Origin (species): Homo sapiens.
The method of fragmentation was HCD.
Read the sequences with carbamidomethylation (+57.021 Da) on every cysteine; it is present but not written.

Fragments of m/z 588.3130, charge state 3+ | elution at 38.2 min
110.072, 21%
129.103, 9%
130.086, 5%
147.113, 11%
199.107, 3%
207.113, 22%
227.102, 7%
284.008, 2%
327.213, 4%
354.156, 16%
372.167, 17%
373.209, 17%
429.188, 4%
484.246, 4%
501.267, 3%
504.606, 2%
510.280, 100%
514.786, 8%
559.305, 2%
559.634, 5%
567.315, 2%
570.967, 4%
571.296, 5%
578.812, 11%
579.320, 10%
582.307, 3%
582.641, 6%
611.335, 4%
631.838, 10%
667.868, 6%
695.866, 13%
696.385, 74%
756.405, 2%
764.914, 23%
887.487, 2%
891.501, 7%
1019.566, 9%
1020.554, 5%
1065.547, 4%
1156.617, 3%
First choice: SFHGIRPPQLEQPEK [near certain, 99%]
Chemical formula: C79H123N23O23 | Monoisotopic mass: 1761.9162 Da | Intensity explained: 84% | Protein: Rho-related BTB domain-containing protein 3 (RHOBTB3, O94955) | Protein positions: 215-229 | Protein's organism: Homo sapiens
Assignments:
110.072, 21% <immonium H>
129.103, 9% <y1-H2O>
130.086, 5% <y1-NH3>
147.113, 11% <y1>
199.107, 3% <int(PE-CO)>
207.113, 22% <a2>
227.102, 7% <int(PE)>
284.008, 2% <?>
327.213, 4% <int(GIR)>
354.156, 16% <b3-H2O>
372.167, 17% <b3>
373.209, 17% <y3>
429.188, 4% <b4>
484.246, 4% <y4-NH3>
501.267, 3% <y4>
504.606, 2% <?>
510.280, 100% <y13+++>
514.786, 8% <?>
559.305, 2% <y14+++>
559.634, 5% <?>
567.315, 2% <b10++>
570.967, 4% <?>
571.296, 5% <?>
578.812, 11% <?>
579.320, 10% <?>
582.307, 3% <p-H2O+++>
582.641, 6% <p-NH3+++>
611.335, 4% <y10++>
631.838, 10% <b11++>
667.868, 6% <y11++>
695.866, 13% <b12++>
696.385, 74% <y12++>
756.405, 2% <y13-NH3++>
764.914, 23% <y13++>
887.487, 2% <?>
891.501, 7% <?>
1019.566, 9% <?>
1020.554, 5% <?>
1065.547, 4% <?>
1156.617, 3% <?>